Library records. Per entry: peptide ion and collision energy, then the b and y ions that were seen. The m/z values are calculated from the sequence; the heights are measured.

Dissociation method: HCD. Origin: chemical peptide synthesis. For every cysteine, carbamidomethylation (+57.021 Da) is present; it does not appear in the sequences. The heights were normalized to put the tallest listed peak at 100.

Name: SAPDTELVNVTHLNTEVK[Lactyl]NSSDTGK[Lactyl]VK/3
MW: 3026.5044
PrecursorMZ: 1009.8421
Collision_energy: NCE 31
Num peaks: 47
147.113 2 y1
159.076 2 b2
246.181 1 y2
256.129 1 b3
360.200 1 y6²⁺
371.156 1 b4
446.297 1 y3
472.204 1 b5
503.319 1 y4
504.254 1 y9²⁺
601.246 1 b6
604.312 1 y10²⁺
604.366 2 y5
653.846 1 y11²⁺
714.330 1 b7
718.367 1 y12²⁺
719.393 1 y6
768.891 1 y13²⁺
796.899 1 b15²⁺
806.425 2 y7
813.399 1 b8
882.455 1 y15²⁺
893.457 3 y8
910.955 4 b17²⁺
927.442 1 b9
950.984 1 y16²⁺
1007.500 6 y9
1011.013 100 b18²⁺
1026.510 1 b10
1051.042 1 y18²⁺
1108.064 2 y19²⁺
1157.598 2 y20²⁺
1207.616 3 y10
1212.580 1 b22²⁺
1214.140 1 y21²⁺
1264.617 1 b12
1278.661 1 y22²⁺
1291.615 1 b24²⁺
1306.685 2 y11
1329.185 1 y23²⁺
1386.698 1 y24²⁺
1435.225 1 y25²⁺
1435.728 2 y12
1536.775 1 y13
1650.818 1 y14
1763.902 1 y15
1820.902 1 b17

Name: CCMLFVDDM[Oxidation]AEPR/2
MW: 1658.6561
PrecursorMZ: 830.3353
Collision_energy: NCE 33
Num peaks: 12
175.119 37 y1
272.172 98 y2
401.214 5 y3
472.251 23 y4
619.287 17 y5
670.305 29 y11²⁺
734.314 25 y6
849.341 41 y7
948.409 64 y8
1095.478 100 y9
1208.562 44 y10
1339.602 28 y11

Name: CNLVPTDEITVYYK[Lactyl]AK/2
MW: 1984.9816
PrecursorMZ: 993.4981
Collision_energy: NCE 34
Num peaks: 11
147.113 100 y1
218.150 23 y2
418.266 43 y3
581.329 29 y4
593.821 37 y9²⁺
744.393 47 y5
944.509 20 y7
1042.487 44 b9
1186.635 44 y9
1402.710 21 y11
1499.763 72 y12

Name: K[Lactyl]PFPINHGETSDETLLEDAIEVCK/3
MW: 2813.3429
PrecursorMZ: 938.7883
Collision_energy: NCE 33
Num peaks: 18
147.113 23 y1
298.176 27 b2
328.194 5 b5²⁺
385.216 10 b6²⁺
445.245 100 b3
482.256 9 b8²⁺
546.777 15 b9²⁺
597.301 8 b10²⁺
640.817 7 b11²⁺
655.381 6 b5
698.331 34 b12²⁺
762.852 37 b13²⁺
769.424 7 b6
813.376 31 b14²⁺
869.918 9 b15²⁺
906.483 15 b7
1092.547 31 b9
1193.595 8 b10

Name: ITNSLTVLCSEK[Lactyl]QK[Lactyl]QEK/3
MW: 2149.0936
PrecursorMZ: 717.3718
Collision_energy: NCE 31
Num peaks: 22
147.113 64 y1
215.139 62 b2
276.155 36 y2
329.182 33 b3
404.214 39 y3
416.214 26 b4
466.756 24 y6²⁺
529.298 30 b5
574.793 12 y8²⁺
604.330 78 y4
630.346 23 b6
729.414 16 b7
732.389 86 y5
760.885 86 y11²⁺
773.893 8 b13²⁺
842.498 8 b8
932.505 55 y6
937.980 3 b15²⁺
1002.529 9 b9
1019.012 7 y16²⁺
1061.547 30 y7
1148.579 100 y8

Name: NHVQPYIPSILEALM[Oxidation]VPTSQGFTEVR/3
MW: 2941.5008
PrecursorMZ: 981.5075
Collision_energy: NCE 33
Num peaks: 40
175.119 9 y1
252.109 6 b2
274.187 5 y2
351.178 7 b3
370.180 1 b6²⁺
403.230 1 y3
426.722 2 b7²⁺
475.248 1 b8²⁺
479.236 15 b4
504.278 3 y4
518.764 2 b9²⁺
561.283 7 y10²⁺
575.306 6 b10²⁺
576.289 1 b5
610.817 2 y11²⁺
631.848 10 b11²⁺
651.346 1 y5
696.370 13 b12²⁺
708.367 6 y6
731.888 6 b13²⁺
739.352 5 b6
788.430 1 b14²⁺
836.426 5 y7
852.436 42 b7
923.458 7 y8
1024.506 5 y9
1036.521 6 b9
1121.559 100 y10
1149.605 14 b10
1220.627 17 y11
1262.689 4 b11
1367.662 7 y12
1391.732 3 b12
1462.769 5 b13
1480.746 3 y13
1551.784 2 y14
1575.853 3 b14
1680.826 1 y15
1793.910 1 y16
1821.957 1 b16

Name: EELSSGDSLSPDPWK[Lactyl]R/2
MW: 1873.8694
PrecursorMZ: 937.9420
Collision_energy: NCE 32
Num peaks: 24
175.119 24 y1
259.092 45 b2
372.177 10 b3
375.235 14 y2
459.209 5 b4
546.241 1 b5
603.262 2 b6
658.367 100 y4
665.325 1 y11²⁺
718.289 1 b7
773.394 6 y5
805.321 5 b8
870.447 50 y6
918.405 4 b9
957.479 45 y7
1005.437 1 b10
1070.563 9 y8
1157.595 14 y9
1217.517 1 b12
1272.622 3 y10
1329.643 11 y11
1416.675 15 y12
1503.707 12 y13
1616.792 1 y14

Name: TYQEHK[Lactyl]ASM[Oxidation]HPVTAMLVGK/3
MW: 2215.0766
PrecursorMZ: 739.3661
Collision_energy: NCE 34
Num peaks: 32
147.113 43 y1
204.134 100 y2
265.118 21 b2
303.203 42 y3
393.177 14 b3
416.287 20 y4
458.270 22 y9²⁺
522.219 6 b4
526.800 14 y10²⁺
547.327 6 y5
618.364 11 y6
651.283 20 b10²⁺
659.278 15 b5
679.352 6 y13²⁺
719.412 41 y7
749.343 15 b12²⁺
779.410 7 y14²⁺
799.867 14 b13²⁺
818.480 14 y8
835.386 43 b14²⁺
847.939 8 y15²⁺
859.394 29 b6
900.906 48 b15²⁺
912.461 6 y16²⁺
915.533 83 y9
930.432 25 b7
957.448 15 b16²⁺
1006.982 6 b17²⁺
1017.464 16 b8
1164.499 17 b9
1286.660 5 y12
1301.558 10 b10

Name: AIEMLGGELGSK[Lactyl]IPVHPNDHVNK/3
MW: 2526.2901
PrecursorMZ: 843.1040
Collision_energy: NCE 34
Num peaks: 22
147.113 13 y1
185.128 53 b2
261.156 14 y2
314.171 56 b3
360.224 5 y3
445.212 20 b4
497.283 17 y4
578.797 8 y10²⁺
612.310 5 y5
672.339 28 b7
801.381 7 b8
807.423 12 y14²⁺
823.406 58 y7
863.965 7 y15²⁺
956.997 5 y17²⁺
960.465 13 y8
985.508 23 y18²⁺
1042.050 5 y19²⁺
1156.586 100 y10
1269.670 18 y11
1469.786 4 y12
1613.839 7 y14

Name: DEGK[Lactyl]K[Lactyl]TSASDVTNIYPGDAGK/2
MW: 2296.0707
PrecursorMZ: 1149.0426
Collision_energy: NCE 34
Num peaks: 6
147.113 10 y1
245.077 16 b2
275.171 12 y3
502.214 14 b4
544.273 100 y6
707.336 38 y7